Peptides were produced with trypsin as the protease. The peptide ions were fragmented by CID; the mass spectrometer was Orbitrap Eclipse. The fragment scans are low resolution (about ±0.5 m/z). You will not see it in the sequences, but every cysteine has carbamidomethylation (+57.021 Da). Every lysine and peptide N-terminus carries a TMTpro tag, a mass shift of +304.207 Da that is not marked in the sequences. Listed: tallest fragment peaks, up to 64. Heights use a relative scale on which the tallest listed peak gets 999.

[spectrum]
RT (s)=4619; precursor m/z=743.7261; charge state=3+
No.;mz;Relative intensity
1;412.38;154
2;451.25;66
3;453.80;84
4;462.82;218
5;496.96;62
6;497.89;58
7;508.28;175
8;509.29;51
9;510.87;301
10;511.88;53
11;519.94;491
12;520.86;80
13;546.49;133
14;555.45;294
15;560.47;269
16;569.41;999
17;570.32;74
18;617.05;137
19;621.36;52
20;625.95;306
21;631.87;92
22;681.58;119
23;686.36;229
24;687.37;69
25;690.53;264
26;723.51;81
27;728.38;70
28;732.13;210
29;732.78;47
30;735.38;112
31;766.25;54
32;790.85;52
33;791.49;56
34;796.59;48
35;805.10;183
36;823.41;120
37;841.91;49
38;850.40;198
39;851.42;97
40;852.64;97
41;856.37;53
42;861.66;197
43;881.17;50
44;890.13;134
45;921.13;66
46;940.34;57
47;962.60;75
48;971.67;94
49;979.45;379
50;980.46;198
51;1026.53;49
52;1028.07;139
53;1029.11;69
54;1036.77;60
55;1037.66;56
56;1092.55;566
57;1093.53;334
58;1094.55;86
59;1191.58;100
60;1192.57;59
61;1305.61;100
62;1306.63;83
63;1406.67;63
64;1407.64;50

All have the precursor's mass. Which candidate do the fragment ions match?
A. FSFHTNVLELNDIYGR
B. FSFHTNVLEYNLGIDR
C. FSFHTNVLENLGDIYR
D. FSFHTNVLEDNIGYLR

Best fit: D

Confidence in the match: 99%
Marked peaks: {"412.38": "b(4)^2", "451.25": "y(3)", "462.82": "b(5)^2", "508.28": "y(4)", "509.29": "y(4) iso1", "519.94": "b(6)^2", "569.41": "b(7)^2", "617.05": "b(8)-H2O^2", "621.36": "y(5)", "625.95": "b(8)^2", "681.58": "b(9)-H2O^2", "686.36": "b(3)", "687.37": "b(3) iso1", "690.53": "b(9)^2", "735.38": "y(6)", "805.10": "b(11)^2", "823.41": "b(4)", "850.40": "y(7)", "851.42": "y(7) iso1", "852.64": "b(12)-H2O^2", "861.66": "b(12)^2", "890.13": "b(13)^2", "971.67": "b(14)^2", "979.45": "y(8)", "980.46": "y(8) iso1", "1028.07": "b(15)^2", "1092.55": "y(9)", "1093.53": "y(9) iso1", "1191.58": "y(10)", "1192.57": "y(10) iso1", "1305.61": "y(11)", "1306.63": "y(11) iso1", "1406.67": "y(12)", "1407.64": "y(12) iso1"}